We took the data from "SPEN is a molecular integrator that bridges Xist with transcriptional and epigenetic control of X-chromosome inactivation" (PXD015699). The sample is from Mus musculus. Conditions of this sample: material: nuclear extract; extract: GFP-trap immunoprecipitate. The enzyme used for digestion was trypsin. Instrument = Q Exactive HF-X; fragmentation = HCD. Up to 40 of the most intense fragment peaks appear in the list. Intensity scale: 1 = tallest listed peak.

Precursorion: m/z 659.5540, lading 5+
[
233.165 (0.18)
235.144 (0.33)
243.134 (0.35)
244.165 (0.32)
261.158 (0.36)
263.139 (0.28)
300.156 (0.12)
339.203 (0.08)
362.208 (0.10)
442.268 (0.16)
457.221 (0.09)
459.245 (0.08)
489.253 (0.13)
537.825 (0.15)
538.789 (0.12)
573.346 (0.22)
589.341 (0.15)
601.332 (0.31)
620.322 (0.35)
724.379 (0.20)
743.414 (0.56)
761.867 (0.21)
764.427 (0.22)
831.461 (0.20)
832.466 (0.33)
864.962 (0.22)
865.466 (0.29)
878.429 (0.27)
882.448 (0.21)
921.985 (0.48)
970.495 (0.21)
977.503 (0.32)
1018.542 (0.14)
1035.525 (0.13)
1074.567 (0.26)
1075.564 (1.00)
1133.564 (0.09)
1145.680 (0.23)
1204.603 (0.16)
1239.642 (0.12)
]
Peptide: GVRLVEGILHAPDAGWGNLVYVVNYPKDNK
Reliability: fairly high
Molecular formula: C151H233N41O42
Monoisotopic mass: 3292.7357 Da
Precursor mass error: -0.6 ppm
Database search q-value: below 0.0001
From protein: TAR DNA-binding protein 43 (Tardbp, Q921F2)
Position in protein: 53-82
Species: Mus musculus
Neutral mass: 3292.734 Da
Order taken from the database: G1-H10, P12-G15, W16-G17, L19-V20, N24-Y25, P26-D28, N29-K30
Explained peaks:
[
233.165 (0.18) = ?
235.144 (0.33) = ?
243.134 (0.35) = ?
244.165 (0.32) = ?
261.158 (0.36) = y2
263.139 (0.28) = ?
300.156 (0.12) = ?
339.203 (0.08) = ?
362.208 (0.10) = int(VYV)
442.268 (0.16) = ?
457.221 (0.09) = ?
459.245 (0.08) = ?
489.253 (0.13) = y8^2
537.825 (0.15) = b10^2
538.789 (0.12) = y9^2
573.346 (0.22) = b11^2
589.341 (0.15) = ?
601.332 (0.31) = y5
620.322 (0.35) = y10^2
724.379 (0.20) = ?
743.414 (0.56) = b15^2
761.867 (0.21) = ?
764.427 (0.22) = ?
831.461 (0.20) = ?
832.466 (0.33) = ?
864.962 (0.22) = b17^2
865.466 (0.29) = b17^2 isotope
878.429 (0.27) = y7
882.448 (0.21) = ?
921.985 (0.48) = b18^2
970.495 (0.21) = ?
977.503 (0.32) = y8
1018.542 (0.14) = ?
1035.525 (0.13) = ?
1074.567 (0.26) = ?
1075.564 (1.00) = ?
1133.564 (0.09) = ?
1145.680 (0.23) = b11
1204.603 (0.16) = ?
1239.642 (0.12) = y10
]
Likely co-fragmented peptide: LEGWELFPTPK [z=2] - b2 243.13, y2 244.17, b3 300.16, y4 442.27, y7 831.46, y9 1074.57